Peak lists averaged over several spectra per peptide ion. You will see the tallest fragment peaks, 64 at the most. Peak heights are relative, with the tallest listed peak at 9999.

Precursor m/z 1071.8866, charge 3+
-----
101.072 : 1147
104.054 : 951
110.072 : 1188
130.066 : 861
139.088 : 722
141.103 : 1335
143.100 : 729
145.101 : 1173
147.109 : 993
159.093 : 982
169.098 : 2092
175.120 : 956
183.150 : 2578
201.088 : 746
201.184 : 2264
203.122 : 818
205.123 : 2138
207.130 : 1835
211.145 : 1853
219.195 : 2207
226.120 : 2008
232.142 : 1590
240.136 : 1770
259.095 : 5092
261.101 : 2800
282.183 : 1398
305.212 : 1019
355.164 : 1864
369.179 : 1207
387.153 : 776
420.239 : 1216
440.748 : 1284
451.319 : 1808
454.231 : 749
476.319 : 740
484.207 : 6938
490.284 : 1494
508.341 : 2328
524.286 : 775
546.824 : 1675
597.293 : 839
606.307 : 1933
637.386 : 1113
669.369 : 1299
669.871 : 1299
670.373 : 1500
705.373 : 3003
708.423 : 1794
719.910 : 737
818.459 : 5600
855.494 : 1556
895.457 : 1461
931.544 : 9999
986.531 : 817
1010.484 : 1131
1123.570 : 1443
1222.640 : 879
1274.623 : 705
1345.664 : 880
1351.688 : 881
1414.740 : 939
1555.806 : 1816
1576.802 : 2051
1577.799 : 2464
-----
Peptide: (+304.21)-DGEVLLPAAEDMLPIAC(+57.02)QMFAEGK(+304.21)
Certainty: firm
Alternative assignments: n/a
Chemical formula: C127[13C]14H229N33[15N]2O43S3
Calculated monoisotopic mass: 3212.6381 Da
Bond coverage: 15 of 23
From protein: tRNA threonylcarbamoyladenosine biosynthesis protein TsaB (tsaB, P76256)
Protein's organism: Escherichia coli
Order not shown by the fragments: G2-E3, P7-D11, M12-L13, P14-I15, C17-Q18
Interpreted peaks: 451.319 [y1 +K(+304.21)] | 508.341 [y2 +G] | 637.386 [y3 +E] | 708.423 [y4 +A] | 855.494 [y5 +F] | 986.531 [y6 +M] | 1274.623 [y8 +C(+57.02)Q] | 1345.664 [y9 +A] | 1555.806 [y11 +PI] | 420.239 [b1 +(+304.21)-D] | 606.307 [b3 +GE] | 705.373 [b4 +V] | 818.459 [b5 +L] | 931.544 [b6 +L] | 1414.740 [b11] | 240.136 [int PAA] | 282.183 [int LPA] | 369.179 [int PAAE] | 387.153 [int AAED] | 484.207 [int PAAED] | 101.072 [immonium Q] | 104.054 [immonium M] | 305.212 [whole tag]

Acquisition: The sample was taken from Escherichia coli. Acquired with HCD fragmentation.